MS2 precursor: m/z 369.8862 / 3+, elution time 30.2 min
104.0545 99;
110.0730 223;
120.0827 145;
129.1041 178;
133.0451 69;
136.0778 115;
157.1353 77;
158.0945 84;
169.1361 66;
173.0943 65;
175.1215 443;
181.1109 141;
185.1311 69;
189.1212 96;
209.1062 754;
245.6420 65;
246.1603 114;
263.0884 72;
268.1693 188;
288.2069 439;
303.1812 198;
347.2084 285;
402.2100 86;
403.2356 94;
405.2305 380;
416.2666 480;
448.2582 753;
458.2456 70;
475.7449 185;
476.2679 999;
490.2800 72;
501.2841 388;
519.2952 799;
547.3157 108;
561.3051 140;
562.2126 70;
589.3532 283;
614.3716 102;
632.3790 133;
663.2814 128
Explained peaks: y1 +R (175.1215), y2 +A (246.1603), y3 +T (347.2084), y4 +T (448.2582), y5 +A (519.2952), y6 +L (632.3790), y8 3+ +VA (268.1693), b2 +HA (209.1062), b4 +PV (405.2305), b5 +A (476.2679), b6 +L (589.3532), y1-NH3 (158.0945), y5-H2O (501.2841), y6-H2O (614.3716), a2 (181.1109), internal AL-CO (157.1353), internal AT (173.0943), internal AL (185.1311), immonium H (110.0730)
Assignment: HAPVALATTAR
Match confidence: 99%
Modifications: none
Elemental formula: C48H82N16O14
Theoretical neutral mass: 1106.6196 Da
Precursor error: +15.4 ppm
Matched intensity: 68%
Protein match: FAD-dependent oxidoreductase (RAK27_10280, A0AAW9K4C9)
Taxon: Carnobacterium maltaromaticum
Neutral mass: 1106.637 Da
Order not fixed by the main ion series: H1-A2

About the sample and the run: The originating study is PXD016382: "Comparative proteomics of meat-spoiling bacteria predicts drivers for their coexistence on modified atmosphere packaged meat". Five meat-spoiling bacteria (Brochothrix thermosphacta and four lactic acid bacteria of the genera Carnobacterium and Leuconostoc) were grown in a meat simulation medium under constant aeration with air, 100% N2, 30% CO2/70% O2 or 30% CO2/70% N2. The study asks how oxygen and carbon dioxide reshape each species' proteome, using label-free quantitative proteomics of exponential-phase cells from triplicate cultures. Recorded for this sample: material: bacterial cells; medium: meat simulation medium; time: exponential growth phase. Proteolytic enzyme: trypsin. Acquisition details: instrument Q Exactive HF-X, fragmentation HCD.